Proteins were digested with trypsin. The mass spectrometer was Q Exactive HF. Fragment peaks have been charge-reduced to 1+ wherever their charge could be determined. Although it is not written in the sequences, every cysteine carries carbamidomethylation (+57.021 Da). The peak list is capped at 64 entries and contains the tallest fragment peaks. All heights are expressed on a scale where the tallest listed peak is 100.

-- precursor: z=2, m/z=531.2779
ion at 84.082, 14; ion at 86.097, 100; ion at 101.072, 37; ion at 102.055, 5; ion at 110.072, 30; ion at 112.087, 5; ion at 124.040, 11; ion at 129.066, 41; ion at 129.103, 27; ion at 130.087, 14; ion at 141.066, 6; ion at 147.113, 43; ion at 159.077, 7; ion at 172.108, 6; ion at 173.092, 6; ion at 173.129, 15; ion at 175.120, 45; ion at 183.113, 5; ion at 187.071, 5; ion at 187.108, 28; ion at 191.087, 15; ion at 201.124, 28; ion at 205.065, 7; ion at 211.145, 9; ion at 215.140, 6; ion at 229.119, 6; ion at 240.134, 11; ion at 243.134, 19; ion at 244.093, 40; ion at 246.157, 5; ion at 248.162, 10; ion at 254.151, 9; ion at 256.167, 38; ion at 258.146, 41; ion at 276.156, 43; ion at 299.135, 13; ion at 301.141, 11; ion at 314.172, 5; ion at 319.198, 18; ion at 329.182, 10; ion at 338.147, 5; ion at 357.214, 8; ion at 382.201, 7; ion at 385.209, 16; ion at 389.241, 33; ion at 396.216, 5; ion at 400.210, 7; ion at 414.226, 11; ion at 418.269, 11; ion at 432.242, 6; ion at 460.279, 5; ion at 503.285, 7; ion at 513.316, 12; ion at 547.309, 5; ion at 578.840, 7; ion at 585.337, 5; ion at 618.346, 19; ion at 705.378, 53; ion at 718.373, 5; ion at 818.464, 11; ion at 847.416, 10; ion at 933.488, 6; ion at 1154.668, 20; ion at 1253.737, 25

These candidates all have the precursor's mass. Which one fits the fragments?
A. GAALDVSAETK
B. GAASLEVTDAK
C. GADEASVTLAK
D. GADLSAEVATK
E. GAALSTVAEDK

The answer is D, GADLSAEVATK. Totals of matched b and y ions: 4 for A, 3 for B, 5 for C, 11 for D and 3 for E.

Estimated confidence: 99%
Peak identities:
147.113 → y1
248.162 → y2
319.198 → y3
418.269 → y4
547.309 → y5
618.346 → y6
705.378 → y7
818.464 → y8
933.488 → y9
129.066 → b2
244.093 → b3
129.103 → y1-H2O
130.087 → y1-NH3
101.072 → a2
84.082 → Imm-K-NH3
86.097 → Imm-L/I
102.055 → Imm-E